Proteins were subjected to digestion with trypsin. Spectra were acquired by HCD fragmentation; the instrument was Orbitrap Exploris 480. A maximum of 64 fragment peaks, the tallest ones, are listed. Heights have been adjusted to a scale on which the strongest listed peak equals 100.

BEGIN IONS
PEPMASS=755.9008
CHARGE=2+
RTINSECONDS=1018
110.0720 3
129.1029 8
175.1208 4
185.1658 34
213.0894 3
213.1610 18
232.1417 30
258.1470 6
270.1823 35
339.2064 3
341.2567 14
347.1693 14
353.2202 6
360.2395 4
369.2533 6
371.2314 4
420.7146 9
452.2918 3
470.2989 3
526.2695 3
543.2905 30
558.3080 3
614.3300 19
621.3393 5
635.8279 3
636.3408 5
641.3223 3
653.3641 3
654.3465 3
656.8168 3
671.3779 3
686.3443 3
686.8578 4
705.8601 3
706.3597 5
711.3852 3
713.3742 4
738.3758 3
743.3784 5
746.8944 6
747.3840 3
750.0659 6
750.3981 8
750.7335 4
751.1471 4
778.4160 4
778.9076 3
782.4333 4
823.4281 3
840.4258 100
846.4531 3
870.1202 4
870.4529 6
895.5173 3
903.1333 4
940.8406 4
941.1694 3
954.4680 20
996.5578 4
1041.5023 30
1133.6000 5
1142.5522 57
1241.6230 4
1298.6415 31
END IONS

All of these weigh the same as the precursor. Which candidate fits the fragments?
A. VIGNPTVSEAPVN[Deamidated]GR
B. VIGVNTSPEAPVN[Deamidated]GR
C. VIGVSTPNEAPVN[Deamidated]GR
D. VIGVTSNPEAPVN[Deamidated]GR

D (VIGVTSNPEAPVN[Deamidated]GR). The b and y ions that match come to 11 for A, 16 for B, 14 for C and 19 for D.

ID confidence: 0.99
Ion assignments: 840.43 (y8) | 1142.55 (y11) | 270.18 (b3) | 185.17 (a2) | 1298.64 (y13) | 543.29 (y5) | 1041.50 (y10) | 232.14 (y2) | 954.47 (y9) | 614.33 (y6) | 213.16 (b2) | 341.26 (a4) | 347.17 (y3) | 420.71 (y8(2+)) | 369.25 (b4) | 746.89 (precursor-H2O(2+)) | 258.15 (GVT internal) | 706.36 (y14(2+)) | 743.38 (y7) | 175.12 (y1) | 1241.62 (y12) | 371.23 (IGVT internal) | 671.38 (b7) | 470.30 (b5) | 452.29 (b5-H2O) | 653.36 (b7-H2O) | 654.35 (b7-NH3) | 526.27 (y5-NH3) | 747.38 (precursor-NH3(2+))